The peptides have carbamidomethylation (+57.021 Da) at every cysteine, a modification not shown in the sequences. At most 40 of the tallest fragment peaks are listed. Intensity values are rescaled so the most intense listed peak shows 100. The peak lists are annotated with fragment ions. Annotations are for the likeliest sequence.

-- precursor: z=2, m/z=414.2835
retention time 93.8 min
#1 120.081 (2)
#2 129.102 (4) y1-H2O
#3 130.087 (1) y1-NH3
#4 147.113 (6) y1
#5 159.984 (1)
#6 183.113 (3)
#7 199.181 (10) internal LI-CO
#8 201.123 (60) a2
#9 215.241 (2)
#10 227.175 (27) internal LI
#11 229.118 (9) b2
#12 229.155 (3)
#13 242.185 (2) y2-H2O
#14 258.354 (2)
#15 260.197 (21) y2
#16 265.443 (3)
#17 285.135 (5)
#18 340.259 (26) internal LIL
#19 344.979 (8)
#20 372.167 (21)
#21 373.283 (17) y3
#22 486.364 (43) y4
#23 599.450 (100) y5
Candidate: DLILLIK
Posterior probability: 30%
Other possibilities: DILLILK (prob. 30%); DLLLLLK (prob. 30%)

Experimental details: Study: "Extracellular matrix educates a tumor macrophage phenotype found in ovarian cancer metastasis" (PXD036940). Species of origin: Homo sapiens. Decellularized tissue sections; ECM enriched, solubilized in 8 M urea, reduced, alkylated, Lys-C and trypsin digested; label-free nanoUPLC-MS/MS (Orbitrap), Mascot search. Sample conditions: clinical group: ovarian cancer metastasis; extract: ECM enrichment, urea solubilization, trypsin digest. Cleaved with trypsin. Tandem mass spectra were obtained on Q Exactive.